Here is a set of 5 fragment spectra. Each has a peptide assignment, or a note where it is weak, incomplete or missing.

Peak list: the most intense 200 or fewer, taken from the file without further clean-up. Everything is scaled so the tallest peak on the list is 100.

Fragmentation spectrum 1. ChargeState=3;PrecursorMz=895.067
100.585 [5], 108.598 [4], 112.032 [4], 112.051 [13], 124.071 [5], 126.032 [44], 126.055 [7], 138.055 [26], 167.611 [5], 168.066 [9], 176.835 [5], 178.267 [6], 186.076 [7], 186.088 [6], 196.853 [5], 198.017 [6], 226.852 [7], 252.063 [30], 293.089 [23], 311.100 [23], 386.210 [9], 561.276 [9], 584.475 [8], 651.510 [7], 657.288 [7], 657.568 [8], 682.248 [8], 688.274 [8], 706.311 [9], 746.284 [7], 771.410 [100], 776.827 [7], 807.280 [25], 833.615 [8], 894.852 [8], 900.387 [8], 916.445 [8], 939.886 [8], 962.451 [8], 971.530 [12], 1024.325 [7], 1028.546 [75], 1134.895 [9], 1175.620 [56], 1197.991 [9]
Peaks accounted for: [(561.276, "y5"), (771.410, "y7"), (386.210, "y7(2+)"), (971.530, "y9"), (1028.546, "y10"), (1175.620, "y11"), (186.088, "b2"), (807.280, "b7-17"), (682.248, "b12-17(2+)"), (746.284, "b13-17(2+)")]
Best match: QGS(ph)RNSNPEDNTQFGSLPLQNSGR - 45%; QGSRNS(ph)NPEDNTQFGSLPLQNSGR - 40%

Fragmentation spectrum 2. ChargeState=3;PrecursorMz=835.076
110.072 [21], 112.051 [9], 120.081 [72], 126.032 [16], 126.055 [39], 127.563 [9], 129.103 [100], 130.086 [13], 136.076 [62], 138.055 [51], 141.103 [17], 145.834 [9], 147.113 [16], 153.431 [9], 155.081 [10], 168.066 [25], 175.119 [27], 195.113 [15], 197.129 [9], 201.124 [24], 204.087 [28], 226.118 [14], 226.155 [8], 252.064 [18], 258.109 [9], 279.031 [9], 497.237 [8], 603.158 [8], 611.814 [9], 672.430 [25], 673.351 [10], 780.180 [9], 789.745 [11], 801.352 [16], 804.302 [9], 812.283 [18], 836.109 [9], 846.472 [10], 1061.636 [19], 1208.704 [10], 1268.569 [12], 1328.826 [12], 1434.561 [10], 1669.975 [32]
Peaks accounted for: [(147.113, "y1"), (672.430, "y6"), (1061.636, "y9"), (1208.704, "y10"), (846.472, "y15(2+)"), (812.283, "b7"), (129.103, "y1-18"), (130.086, "y1-17"), (120.081, "imm. F")]
Best match: KSS(ph)GQDEPGSELFFNKPTLLTK - 30%; KS(ph)SGQDEPGSELFFNKPTLLTK - 30%

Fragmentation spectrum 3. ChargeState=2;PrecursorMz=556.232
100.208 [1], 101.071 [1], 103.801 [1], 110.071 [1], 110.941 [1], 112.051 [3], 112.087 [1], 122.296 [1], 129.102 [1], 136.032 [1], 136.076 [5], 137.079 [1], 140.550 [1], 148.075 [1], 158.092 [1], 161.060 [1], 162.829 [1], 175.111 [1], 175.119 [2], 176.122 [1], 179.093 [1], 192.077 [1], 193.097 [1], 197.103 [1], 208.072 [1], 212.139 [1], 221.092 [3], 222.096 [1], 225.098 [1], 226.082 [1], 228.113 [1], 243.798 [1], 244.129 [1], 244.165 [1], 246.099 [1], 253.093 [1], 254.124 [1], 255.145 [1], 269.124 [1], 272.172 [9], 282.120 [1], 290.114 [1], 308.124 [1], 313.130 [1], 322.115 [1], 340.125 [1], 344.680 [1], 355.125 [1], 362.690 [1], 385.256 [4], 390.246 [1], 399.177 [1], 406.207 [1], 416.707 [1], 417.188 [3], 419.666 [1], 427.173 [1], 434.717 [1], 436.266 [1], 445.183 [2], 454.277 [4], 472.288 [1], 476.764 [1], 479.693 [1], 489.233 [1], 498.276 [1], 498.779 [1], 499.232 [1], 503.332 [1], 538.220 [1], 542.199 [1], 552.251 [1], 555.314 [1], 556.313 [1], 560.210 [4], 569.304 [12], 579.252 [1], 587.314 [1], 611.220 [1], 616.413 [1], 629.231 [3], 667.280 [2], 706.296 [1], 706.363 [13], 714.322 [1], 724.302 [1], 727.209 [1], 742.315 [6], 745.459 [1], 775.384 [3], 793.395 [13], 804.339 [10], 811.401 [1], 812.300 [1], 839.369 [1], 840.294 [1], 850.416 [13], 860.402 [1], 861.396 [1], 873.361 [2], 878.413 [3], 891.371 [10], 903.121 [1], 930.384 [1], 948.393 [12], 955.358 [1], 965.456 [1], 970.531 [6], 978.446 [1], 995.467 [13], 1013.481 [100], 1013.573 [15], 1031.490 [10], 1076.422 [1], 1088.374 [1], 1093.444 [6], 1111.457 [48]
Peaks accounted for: [(175.119, "y1"), (272.172, "y2"), (385.256, "y3"), (552.251, "y4"), (667.280, "y5"), (804.339, "y6"), (891.371, "y7"), (948.393, "y8"), (221.092, "b2"), (308.124, "b3"), (445.183, "b4"), (560.210, "b5"), (727.209, "b6"), (840.294, "b7"), (158.092, "y1-17"), (255.145, "y2-17"), (454.277, "y4-98"), (569.304, "y5-98"), (706.363, "y6-98"), (793.395, "y7-98"), (873.361, "y7-18"), (850.416, "y8-98"), (930.384, "y8-18"), (290.114, "b3-18"), (427.173, "b4-18"), (542.199, "b5-18"), (629.231, "b6-98"), (742.315, "b7-98"), (839.369, "b8-98"), (193.097, "a2"), (417.188, "a4"), (812.300, "a7"), (1111.457, "prec"), (282.120, "internal GSH"), (322.115, "internal SHD-18"), (340.125, "internal SHD"), (110.071, "imm. H"), (112.087, "imm. R-17"), (136.076, "imm. Y"), (137.079, "imm. Y iso1"), (176.122, "y1 iso1"), (222.096, "b2 iso1")]
Best match: YGSHDS(ph)LPR - 99%

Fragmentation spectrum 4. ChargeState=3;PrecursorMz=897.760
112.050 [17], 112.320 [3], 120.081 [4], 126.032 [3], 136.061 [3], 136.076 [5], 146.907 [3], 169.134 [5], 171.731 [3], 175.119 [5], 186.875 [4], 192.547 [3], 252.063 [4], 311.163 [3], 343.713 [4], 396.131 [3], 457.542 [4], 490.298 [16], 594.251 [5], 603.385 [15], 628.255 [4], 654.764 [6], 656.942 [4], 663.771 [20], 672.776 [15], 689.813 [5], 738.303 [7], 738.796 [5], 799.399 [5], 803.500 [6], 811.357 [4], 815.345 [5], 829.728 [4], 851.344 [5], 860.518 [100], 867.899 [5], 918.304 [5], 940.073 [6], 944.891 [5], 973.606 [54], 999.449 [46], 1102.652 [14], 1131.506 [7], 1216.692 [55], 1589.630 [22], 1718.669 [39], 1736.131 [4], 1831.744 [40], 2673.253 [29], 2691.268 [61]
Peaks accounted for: [(175.119, "y1"), (490.298, "y4"), (603.385, "y5"), (803.500, "y7"), (860.518, "y8"), (973.606, "y9"), (1102.652, "y10"), (1216.692, "y11"), (672.776, "b13(2+)"), (738.303, "b14(2+)"), (1589.630, "b15"), (1718.669, "b16"), (1831.744, "b17"), (944.891, "b18(2+)"), (628.255, "b12-18(2+)"), (663.771, "b13-18(2+)"), (2691.268, "prec")]
Best match: KRSS(ph)ASSEESGSAMNELGSLLTTLR - 20%; KRS(ph)SASSEESGSAMNELGSLLTTLR - 15%; KRSSAS(ph)SEESGSAMNELGSLLTTLR - 15%; KRSSASS(ph)EESGSAMNELGSLLTTLR - 15%

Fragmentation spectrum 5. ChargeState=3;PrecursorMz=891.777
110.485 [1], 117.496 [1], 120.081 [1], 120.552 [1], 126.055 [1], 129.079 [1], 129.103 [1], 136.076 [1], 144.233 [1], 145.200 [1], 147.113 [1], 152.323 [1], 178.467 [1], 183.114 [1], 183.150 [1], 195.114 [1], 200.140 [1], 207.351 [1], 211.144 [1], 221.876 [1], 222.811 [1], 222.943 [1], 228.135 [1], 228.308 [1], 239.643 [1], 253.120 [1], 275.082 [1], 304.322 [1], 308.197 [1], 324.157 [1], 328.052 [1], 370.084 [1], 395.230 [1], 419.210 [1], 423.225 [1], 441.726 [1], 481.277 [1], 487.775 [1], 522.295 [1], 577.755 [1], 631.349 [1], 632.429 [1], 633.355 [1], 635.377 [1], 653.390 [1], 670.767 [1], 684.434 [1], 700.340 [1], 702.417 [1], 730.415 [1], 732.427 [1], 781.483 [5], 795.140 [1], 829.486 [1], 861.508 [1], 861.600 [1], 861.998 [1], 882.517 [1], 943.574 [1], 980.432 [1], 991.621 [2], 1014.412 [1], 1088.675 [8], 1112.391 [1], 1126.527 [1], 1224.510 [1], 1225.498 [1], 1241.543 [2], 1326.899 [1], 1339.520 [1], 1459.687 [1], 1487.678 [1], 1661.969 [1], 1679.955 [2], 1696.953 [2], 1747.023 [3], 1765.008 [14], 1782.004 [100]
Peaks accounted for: [(147.113, "y1"), (684.434, "y6"), (781.483, "y7"), (991.621, "y9"), (1088.675, "y10"), (228.135, "b2"), (980.432, "b8"), (1224.510, "b10"), (1339.520, "b11"), (129.103, "y1-18"), (441.726, "b8-98(2+)"), (1126.527, "b10-98"), (1241.543, "b11-98"), (1487.678, "b13-98"), (200.140, "a2"), (120.081, "imm. F")]
Best match: NIS(ph)NRDSLEDDVFPPLPPEVVLK - 30%; NISNRDS(ph)LEDDVFPPLPPEVVLK - 30%

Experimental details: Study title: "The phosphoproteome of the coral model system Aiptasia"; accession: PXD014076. Biological source: Exaiptasia diaphana. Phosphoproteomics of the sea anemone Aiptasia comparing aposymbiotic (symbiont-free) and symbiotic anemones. Urea lysis, FASP trypsin/Lys-C digestion, high pH reversed-phase fractionation, TiO2 phosphopeptide enrichment, nanoLC on C18 with Q Exactive HF (DDA) or Orbitrap Fusion Lumos (DIA). Proteins were subjected to digestion with trypsin. Fragment peaks have been charge-reduced to 1+ wherever their charge could be determined.